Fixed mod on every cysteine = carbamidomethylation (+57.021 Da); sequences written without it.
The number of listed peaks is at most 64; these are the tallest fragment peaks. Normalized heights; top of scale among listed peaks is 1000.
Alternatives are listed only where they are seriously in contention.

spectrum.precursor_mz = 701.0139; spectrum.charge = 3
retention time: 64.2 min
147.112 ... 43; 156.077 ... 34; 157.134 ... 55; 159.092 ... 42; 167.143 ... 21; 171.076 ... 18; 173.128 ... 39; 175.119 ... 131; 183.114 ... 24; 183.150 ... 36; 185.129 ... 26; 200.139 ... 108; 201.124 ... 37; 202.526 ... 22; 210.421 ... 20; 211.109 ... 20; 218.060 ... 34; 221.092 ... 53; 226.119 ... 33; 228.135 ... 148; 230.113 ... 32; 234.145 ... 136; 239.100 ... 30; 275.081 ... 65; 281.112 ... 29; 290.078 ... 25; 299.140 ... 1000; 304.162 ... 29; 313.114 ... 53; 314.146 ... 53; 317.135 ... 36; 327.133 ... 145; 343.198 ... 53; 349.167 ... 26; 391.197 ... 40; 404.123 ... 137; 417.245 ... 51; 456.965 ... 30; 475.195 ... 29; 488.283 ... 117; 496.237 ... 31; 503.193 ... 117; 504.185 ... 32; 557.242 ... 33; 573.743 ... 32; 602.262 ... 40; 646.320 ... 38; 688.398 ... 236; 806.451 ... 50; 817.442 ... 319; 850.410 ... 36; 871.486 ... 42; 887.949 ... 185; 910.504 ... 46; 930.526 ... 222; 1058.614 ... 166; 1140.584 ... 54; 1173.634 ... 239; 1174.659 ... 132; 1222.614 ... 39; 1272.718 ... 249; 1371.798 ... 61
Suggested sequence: YYGGCEVVDKIESLAIER 99%
Mods: only the fixed ones | Elemental formula: C92H145N23O31S | Backbone bonds with an ion: 12 of 17 | Protein match: Serine hydroxymethyltransferase (glyA, P56089) | Position in protein: 61-78 | Species: Helicobacter pylori
Peak assignments: internal-LA-CO = 157.134, internal-SL-CO = 173.128, y_1 = 175.119, internal-SL-H2O = 183.114, internal-LA = 185.129, internal-SL = 201.124, internal-GC = 218.060, internal-YG = 221.092, internal-GGC = 275.081, internal-CE = 290.078, a_2 = 299.140, y_2 = 304.162, b_2 = 327.133, internal-VDK = 343.198, internal-GGCE = 404.123, y_3 = 417.245, y_4 = 488.283, y_6 = 688.398, y_7 = 817.442, y_16²⁺ = 887.949, y_8 = 930.526, y_9 = 1058.614, y_10 = 1173.634, y_11 = 1272.718, y_12 = 1371.798

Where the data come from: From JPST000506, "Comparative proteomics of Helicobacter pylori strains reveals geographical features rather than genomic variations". Sample conditions: organism: Helicobacter pylori. Digest: trypsin.